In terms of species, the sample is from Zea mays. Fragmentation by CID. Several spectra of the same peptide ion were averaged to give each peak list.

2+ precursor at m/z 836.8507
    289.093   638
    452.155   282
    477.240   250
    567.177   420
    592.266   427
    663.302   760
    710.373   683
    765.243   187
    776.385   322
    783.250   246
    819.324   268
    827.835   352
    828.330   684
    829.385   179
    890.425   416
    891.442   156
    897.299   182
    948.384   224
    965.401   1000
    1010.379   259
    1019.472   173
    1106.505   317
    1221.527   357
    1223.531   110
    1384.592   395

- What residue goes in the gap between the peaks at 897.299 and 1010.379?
  Between the peaks lies a gap of 113.080, matching leucine or isoleucine (L/I), for which the residue mass is 113.084.

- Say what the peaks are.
  477.240 → y4
592.266 → y5
663.302 → y6
776.385 → y7
890.425 → y8
1019.472 → y9
1106.505 → y10
1221.527 → y11
1384.592 → y12
289.093 → b2
452.155 → b3
567.177 → b4
783.250 → b6
897.299 → b7
1010.379 → b8
765.243 → b6-H2O
827.835 → parent-H2O^2+
828.330 → parent-NH3^2+
891.442 → y8 isotope

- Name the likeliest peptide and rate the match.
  {"C(cam)QYDSENLADGC(cam)IK": "very high"}

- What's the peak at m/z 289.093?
  That peak, m/z 289.093, is b2: the first 2 residues (CQ), charge 1+.

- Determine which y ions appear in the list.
  y4, y5, y6, y7, y8, y9, y10, y11 and y12.